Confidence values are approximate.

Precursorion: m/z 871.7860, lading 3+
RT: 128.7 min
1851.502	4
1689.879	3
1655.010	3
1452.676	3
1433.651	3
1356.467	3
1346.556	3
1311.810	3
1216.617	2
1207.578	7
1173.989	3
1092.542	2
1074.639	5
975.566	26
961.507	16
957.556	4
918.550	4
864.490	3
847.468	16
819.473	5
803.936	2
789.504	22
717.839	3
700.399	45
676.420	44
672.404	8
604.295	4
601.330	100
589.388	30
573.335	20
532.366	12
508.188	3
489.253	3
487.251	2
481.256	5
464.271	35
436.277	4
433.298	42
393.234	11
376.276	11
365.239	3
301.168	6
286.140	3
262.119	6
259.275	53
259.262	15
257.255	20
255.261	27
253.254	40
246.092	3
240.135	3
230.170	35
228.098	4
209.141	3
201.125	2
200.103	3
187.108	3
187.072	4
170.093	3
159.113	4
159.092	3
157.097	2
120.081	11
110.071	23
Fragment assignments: 376.276: y1 +K(tmt); 433.298: y2 +G; 532.366: y3 +V; 589.388: y4 +G; 676.420: y5 +S; 789.504: y6 +L; 918.550: y7 +E; 975.566: y8 +G; 1074.639: y9 +V; 393.234: b1 +(tmt)-Y; 464.271: b2 +A; 601.330: b3 +H; 301.168: b3++; 700.399: b4 +V; 847.468: b5 +F; 961.507: b6 +N; 481.256: b6++; 1092.542: b7 +M; 1207.578: b8 +D; 604.295: b8++; 1452.676: b11 +SGT; 957.556: y8-H2O; 717.839: b11-H2O++; 365.239: a1; 436.277: a2; 573.335: a3; 672.404: a4; 819.473: a5; 157.097: int VG; 159.113: int SV-CO; 187.072: int GE; 187.108: int SV; 201.125: int LS; 246.092: int NM; 262.119: int FN; 286.140: int VGE; 508.188: int FNMD; 110.071: Imm-H; 120.081: Imm-F; 230.170: cleaved tag
Candidate sequences:
  (tmt)-YAHVFNMDSGTSVGELSGVGK(tmt), probability 99%
Chemical formula: C109[13C]8H183N27[15N]2O36S; Calculated monoisotopic mass: 2612.3310 Da; Error: +2.0 ppm; Share of listed intensity explained: 74%; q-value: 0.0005; Taxon: Mytilus galloprovincialis; Precursor neutral mass: 2612.336 Da; Stretches of unproven order: S9-T11

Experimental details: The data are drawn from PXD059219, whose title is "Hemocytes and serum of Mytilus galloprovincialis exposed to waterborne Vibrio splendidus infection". Derived from Mytilus galloprovincialis. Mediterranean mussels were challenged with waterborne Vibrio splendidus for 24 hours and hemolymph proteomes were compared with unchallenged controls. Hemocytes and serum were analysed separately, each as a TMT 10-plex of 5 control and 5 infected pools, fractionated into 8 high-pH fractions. Sample details: run type: fraction series; material: hemocytes; tmt mix: 5 control and 5 Vibrio splendidus infected pools; fraction: high pH fraction 6. Proteolytic enzyme: trypsin. MS/MS acquired on LTQ Orbitrap Elite.